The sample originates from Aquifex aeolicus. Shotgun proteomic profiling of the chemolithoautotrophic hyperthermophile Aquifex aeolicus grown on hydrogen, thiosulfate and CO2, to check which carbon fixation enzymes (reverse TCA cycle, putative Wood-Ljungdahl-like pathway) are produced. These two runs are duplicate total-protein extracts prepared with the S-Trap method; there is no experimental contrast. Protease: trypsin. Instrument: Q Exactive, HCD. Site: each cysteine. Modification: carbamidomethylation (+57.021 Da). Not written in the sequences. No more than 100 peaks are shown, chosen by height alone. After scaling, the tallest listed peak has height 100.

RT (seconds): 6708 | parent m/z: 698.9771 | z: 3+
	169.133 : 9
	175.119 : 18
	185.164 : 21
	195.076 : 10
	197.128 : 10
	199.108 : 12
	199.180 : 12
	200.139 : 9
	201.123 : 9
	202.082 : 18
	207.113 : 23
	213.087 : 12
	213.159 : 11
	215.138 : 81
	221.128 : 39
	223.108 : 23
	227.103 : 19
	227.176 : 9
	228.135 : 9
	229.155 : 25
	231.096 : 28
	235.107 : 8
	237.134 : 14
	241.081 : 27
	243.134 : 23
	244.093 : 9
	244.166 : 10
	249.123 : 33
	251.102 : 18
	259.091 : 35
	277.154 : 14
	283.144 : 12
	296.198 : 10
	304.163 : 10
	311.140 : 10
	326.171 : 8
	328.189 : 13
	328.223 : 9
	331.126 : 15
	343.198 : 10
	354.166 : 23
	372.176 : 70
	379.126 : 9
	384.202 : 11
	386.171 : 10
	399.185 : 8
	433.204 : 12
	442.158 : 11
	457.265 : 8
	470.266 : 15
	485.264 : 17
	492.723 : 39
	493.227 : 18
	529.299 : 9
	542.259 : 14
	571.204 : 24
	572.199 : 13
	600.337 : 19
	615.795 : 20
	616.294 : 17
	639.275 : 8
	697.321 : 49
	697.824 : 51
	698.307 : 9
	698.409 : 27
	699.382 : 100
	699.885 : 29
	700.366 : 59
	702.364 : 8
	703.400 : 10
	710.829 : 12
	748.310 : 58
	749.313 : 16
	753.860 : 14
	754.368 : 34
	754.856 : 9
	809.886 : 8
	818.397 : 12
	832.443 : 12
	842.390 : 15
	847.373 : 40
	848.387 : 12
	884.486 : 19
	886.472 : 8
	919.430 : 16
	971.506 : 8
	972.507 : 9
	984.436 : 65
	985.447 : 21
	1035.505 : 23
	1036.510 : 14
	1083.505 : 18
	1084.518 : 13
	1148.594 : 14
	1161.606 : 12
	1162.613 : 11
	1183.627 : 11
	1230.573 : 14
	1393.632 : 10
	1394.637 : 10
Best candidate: EESNEIYFVHVAEDEER
Estimated confidence: 99%
Close rivals: nothing close
Formula: C90H131N23O35; Monoisotopic mass: 2093.9178 Da; Precursor error: -4.0 ppm; Intensity explained: 35%; Bond coverage: 12 of 16; Residues the ladder does not order: S3-N4, A12-D14
Fragment assignments: y1 (175.12), a2 (231.10), b2-H2O (241.08), b2 (259.09), y2 (304.16), int. ESN (331.13), int. FVH (384.20), y3 (433.20), b4-H2O (442.16), y8(2+) (492.72), y8(2+) iso1 (493.23), y9(2+) (542.26), b5-H2O (571.20), y10(2+) (615.80), y10(2+) iso1 (616.29), y11(2+) (697.32), y11(2+) iso1 (697.82), y6 (748.31), y6 iso1 (749.31), y12(2+) (753.86), y13(2+) (818.40), y7 (847.37), y8 (984.44), y8 iso1 (985.45), y9 (1083.51), y9 iso1 (1084.52), y10 (1230.57), y11 (1393.63), y11 iso1 (1394.64)